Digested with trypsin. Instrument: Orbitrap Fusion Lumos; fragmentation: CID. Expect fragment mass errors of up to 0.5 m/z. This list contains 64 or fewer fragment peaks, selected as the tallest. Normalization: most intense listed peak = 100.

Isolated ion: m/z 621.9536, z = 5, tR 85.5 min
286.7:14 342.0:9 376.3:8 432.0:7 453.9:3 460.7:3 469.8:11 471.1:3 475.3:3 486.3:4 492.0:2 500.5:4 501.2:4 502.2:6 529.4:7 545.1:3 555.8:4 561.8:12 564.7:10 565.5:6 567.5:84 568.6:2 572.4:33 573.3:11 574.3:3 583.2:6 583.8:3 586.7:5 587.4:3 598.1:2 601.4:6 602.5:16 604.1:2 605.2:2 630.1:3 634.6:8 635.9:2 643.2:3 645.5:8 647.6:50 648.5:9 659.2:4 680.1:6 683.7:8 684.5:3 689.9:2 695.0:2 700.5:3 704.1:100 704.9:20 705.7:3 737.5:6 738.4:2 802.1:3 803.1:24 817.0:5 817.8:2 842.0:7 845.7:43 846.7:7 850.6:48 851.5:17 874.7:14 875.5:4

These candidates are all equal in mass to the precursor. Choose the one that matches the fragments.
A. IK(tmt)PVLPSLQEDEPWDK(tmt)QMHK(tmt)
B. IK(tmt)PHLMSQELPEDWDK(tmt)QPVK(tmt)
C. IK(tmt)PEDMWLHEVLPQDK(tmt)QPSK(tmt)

It is B, IK(tmt)PHLMSQELPEDWDK(tmt)QPVK(tmt).

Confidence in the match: 99%
Peak annotations:
- 376.3: y1
- 572.4: y3
- 286.7: y3++
- 700.5: y4
- 850.6: y10++
- 567.5: y10+++
- 647.6: b9++
- 704.1: b10++
- 469.8: b10+++
- 874.7: b13++
- 803.1: b16+++
- 845.7: b17+++
- 573.3: y3 isotope